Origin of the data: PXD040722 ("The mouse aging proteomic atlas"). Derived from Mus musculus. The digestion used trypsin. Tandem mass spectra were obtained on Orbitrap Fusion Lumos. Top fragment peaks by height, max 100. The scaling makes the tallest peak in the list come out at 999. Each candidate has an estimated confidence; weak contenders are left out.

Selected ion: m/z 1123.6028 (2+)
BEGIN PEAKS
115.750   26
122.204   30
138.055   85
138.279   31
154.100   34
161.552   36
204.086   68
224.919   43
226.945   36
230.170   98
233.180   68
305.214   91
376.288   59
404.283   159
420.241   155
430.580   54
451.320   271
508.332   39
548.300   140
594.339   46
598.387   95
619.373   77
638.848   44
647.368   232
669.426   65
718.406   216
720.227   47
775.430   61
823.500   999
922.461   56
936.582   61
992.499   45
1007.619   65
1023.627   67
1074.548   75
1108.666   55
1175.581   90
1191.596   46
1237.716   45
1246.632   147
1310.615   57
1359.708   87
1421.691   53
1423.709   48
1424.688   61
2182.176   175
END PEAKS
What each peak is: whole tag at 305.214, b1 at 420.241, y1 at 451.320, b2 at 548.300, y2 at 598.387, a3 at 619.373, b3 at 647.368, y3 at 669.426, b4 at 718.406, b5 at 775.430, y5 at 823.500, b6 at 922.461, y6 at 936.582, y7 at 1007.619, y8 at 1108.666, b9-CH4SO at 1175.581, y9 at 1237.716, b10 at 1310.615, b11-CH4SO at 1359.708, b11 at 1423.709
Top candidate: (+304.21)-DQVAGM(+15.99)SETALPGAFK(+304.21)
Estimated probability: 0.99
Modified residues: a TMTpro tag on the N-terminus, oxidation on M6 and a TMTpro tag on K16
Formula: C86[13C]14H162N20[15N]4O31S
Mass error: +0.0 ppm
Intensity explained: 64%
Source protein: Myosin-9 (Myh9, Q8VDD5)
Position in protein: 622-637
Species: Mus musculus
Peptide ends: one end was not made by the enzyme